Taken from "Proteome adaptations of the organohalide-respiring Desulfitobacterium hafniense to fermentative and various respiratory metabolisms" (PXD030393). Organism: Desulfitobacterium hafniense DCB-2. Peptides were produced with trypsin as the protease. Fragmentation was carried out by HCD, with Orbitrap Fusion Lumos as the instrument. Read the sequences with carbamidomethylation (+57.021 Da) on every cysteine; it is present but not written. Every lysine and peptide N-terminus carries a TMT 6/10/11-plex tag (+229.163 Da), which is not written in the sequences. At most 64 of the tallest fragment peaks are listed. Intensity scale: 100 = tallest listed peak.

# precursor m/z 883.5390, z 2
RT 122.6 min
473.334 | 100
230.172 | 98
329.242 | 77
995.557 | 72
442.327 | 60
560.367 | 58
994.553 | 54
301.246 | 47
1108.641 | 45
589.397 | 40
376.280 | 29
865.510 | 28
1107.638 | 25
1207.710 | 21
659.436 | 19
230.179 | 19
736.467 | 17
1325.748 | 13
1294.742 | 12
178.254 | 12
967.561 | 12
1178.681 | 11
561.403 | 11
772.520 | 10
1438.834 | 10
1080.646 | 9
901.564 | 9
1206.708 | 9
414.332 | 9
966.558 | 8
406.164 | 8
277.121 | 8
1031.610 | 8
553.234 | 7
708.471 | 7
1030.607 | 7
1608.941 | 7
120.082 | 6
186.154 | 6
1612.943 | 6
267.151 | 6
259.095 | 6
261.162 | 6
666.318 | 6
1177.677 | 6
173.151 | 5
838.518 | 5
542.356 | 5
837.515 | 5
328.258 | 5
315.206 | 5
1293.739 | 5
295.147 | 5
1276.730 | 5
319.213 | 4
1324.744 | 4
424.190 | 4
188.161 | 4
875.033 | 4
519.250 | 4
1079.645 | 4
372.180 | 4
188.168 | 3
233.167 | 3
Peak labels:
- y1+ +K, 376.280
- y2+ +P, 473.334
- y3+ +S, 560.367
- y4+ +V, 659.436
- y5+ +L, 772.520
- y6+ +E, 901.564
- y7+ +E, 1030.607
- y8+ +F, 1177.677
- y9+ +F, 1324.744
- b1+ +V, 329.242
- b2+ +I, 442.327
- b3+ +F, 589.397
- b4+ +F, 736.467
- b5+ +E, 865.510
- b6+ +E, 994.553
- b7+ +L, 1107.638
- b8+ +V, 1206.708
- b9+ +S, 1293.739
- y3-H2O+, 542.356
- a1+, 301.246
- a2+, 414.332
- a3+, 561.403
- a4+, 708.471
- a5+, 837.515
- a6+, 966.558
- a7+, 1079.645
- internal-IF-CO, 233.167
- internal-EE, 259.095
- internal-IF, 261.162
- internal-FF-CO, 267.151
- internal-FE, 277.121
- internal-FF, 295.147
- internal-EEL, 372.180
- internal-FEE, 406.164
- internal-FFE, 424.190
- internal-FEEL, 519.250
- internal-FFEE, 553.234
- Imm-F, 120.082
- cleaved tag, 230.172
- a5+ M+1, 838.518
- y7+ M+1, 1031.610
Best hit: VIFFEELVSPK (0.99)
PTMs: only the fixed ones
Molecular formula: C80[13C]8H138N14[15N]2O21
Theoretical neutral mass: 1765.0432 Da
Error: +11.5 ppm
Explained intensity: 74%
Bond coverage: 10 of 10
From protein: Periplasmic solute binding protein (Dhaf_0042, B8FY06)
Protein's organism: Desulfitobacterium hafniense